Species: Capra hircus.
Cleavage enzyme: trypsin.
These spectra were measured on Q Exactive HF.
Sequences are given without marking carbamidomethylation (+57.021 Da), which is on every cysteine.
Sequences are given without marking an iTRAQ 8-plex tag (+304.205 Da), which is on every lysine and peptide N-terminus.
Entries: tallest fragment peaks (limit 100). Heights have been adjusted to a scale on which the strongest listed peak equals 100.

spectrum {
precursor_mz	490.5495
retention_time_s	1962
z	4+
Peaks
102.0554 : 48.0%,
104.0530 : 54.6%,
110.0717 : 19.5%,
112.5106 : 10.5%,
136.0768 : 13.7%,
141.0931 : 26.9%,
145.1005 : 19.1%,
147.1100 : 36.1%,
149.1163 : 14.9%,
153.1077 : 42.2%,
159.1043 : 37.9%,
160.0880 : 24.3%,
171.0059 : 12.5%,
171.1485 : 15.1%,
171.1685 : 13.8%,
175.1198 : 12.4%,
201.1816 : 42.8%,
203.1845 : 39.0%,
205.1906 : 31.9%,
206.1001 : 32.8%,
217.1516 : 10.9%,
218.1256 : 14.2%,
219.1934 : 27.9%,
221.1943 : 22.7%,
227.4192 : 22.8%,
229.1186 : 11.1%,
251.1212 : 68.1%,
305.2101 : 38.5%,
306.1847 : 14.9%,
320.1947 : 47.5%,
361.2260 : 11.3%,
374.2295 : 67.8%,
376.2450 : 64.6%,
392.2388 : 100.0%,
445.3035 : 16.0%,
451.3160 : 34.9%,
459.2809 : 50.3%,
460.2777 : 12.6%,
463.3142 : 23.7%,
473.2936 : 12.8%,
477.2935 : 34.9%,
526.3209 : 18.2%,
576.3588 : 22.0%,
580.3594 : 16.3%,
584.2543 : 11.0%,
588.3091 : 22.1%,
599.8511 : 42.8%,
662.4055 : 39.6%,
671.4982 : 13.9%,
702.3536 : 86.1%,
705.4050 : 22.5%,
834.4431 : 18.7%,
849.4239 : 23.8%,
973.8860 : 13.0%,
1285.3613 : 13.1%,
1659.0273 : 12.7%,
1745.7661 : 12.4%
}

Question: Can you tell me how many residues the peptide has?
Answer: The peptide is 9 residues long.

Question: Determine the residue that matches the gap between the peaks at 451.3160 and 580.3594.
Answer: The interval measures 129.0434 and matches glutamate (E), residue mass 129.0426.

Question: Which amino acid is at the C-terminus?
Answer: K (lysine).

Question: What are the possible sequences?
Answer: ATVEELKEK (99%)

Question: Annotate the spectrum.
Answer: y_1 at 451.3160 | y_2 at 580.3594 | b_1 at 376.2450 | b_2 at 477.2935 | b_3 at 576.3588 | b_4 at 705.4050 | b_5 at 834.4431 | b_2-18 at 459.2809 | Imm-E at 102.0554 | tag ion at 305.2101